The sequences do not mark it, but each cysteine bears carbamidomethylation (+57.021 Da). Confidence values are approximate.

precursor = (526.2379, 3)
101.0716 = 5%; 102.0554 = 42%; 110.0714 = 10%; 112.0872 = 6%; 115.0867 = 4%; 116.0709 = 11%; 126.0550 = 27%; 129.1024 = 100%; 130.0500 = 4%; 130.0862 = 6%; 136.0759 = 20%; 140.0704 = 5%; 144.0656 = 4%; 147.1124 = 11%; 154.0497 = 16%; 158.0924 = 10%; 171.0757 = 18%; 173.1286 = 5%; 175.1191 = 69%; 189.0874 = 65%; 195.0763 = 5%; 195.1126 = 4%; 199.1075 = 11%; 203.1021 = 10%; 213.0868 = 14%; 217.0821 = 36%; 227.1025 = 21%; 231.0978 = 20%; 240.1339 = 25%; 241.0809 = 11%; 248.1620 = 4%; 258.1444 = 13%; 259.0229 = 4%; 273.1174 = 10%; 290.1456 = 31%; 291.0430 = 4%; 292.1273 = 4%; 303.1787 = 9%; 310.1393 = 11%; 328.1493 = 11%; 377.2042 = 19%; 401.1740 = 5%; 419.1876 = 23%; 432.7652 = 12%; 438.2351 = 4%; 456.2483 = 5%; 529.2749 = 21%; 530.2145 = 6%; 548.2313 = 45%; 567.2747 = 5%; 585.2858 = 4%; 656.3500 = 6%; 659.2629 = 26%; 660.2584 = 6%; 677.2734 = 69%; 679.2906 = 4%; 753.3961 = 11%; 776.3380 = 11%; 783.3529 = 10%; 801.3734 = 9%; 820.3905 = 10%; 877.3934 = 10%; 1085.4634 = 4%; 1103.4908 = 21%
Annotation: [(175.1191, "y1 +R"), (290.1456, "y2 +D"), (419.1876, "y3 +E"), (548.2313, "y4 +E"), (677.2734, "y5 +E"), (776.3380, "y6 +V"), (877.3934, "y7 +T"), (1103.4908, "y9 +PE"), (217.0821, "b2 +SE"), (801.3734, "b7"), (158.0924, "y1-NH3"), (273.1174, "y2-NH3"), (401.1740, "y3-H2O"), (530.2145, "y4-H2O"), (659.2629, "y5-H2O"), (1085.4634, "y9-H2O"), (783.3529, "b7-H2O"), (189.0874, "a2"), (199.1075, "internal-PE-CO"), (203.1021, "internal-ET-CO"), (213.0868, "internal-ET-H2O"), (227.1025, "internal-PE"), (231.0978, "internal-ET"), (240.1339, "internal-EK-H2O"), (258.1444, "internal-EK"), (310.1393, "internal-PET-H2O"), (328.1493, "internal-PET"), (456.2483, "internal-KPET"), (102.0554, "imm(E)"), (112.0872, "imm(R-NH3)")]
Proposed sequence: SEEKPETVEEEDR [99%]
Formula: C63H101N17O30
Mass error: +1.2 ppm
Matched intensity: 62%
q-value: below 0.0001
Precursor neutral mass: 1575.692 Da
Order not shown by the fragments: S1-E2, E3-K4, P5-E6

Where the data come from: The sample material stems from Mus musculus. Conditions of this sample: strain: C57BL/6J; material: hippocampus; time: 7 days after status epilepticus induction. The peptides come from proteins digested with trypsin. Instrument used: Q Exactive.